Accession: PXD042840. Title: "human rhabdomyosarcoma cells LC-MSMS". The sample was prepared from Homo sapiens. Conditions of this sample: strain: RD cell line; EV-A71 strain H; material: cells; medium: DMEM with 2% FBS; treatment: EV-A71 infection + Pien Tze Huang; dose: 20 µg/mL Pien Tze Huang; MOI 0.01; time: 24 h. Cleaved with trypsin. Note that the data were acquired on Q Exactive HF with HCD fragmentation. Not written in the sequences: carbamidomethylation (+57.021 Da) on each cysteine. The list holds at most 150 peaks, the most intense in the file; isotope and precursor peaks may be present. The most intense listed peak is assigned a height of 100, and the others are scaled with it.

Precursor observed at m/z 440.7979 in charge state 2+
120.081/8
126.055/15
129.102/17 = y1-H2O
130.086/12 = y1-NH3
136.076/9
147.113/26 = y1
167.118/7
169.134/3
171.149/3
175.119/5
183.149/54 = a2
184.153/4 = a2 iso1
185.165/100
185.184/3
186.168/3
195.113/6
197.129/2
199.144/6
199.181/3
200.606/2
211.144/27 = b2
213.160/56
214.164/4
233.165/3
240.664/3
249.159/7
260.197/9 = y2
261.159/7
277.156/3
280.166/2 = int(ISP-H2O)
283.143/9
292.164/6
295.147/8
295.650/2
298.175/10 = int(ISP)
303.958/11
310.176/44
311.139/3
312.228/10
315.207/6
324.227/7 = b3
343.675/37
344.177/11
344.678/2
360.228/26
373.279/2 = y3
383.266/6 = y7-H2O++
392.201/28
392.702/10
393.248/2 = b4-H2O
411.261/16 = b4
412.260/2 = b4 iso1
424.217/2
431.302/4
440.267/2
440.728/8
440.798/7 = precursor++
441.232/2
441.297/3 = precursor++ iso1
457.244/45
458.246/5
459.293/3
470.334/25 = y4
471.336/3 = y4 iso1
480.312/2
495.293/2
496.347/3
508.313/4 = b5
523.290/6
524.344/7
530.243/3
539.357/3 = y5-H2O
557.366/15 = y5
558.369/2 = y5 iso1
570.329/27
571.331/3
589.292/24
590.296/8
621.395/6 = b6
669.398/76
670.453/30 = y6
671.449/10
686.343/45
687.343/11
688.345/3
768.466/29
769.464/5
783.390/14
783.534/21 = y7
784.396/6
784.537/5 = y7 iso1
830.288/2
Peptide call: PLISPLIK (0.99)
Modifications: none | Molecular formula: C43H77N9O10 | Theoretical neutral mass: 879.5793 Da | Mass error: +2.2 ppm | Backbone bonds with an ion: 7 of 7 | Protein: Fatty acid synthase (FASN, P49327) | Residues: 828-835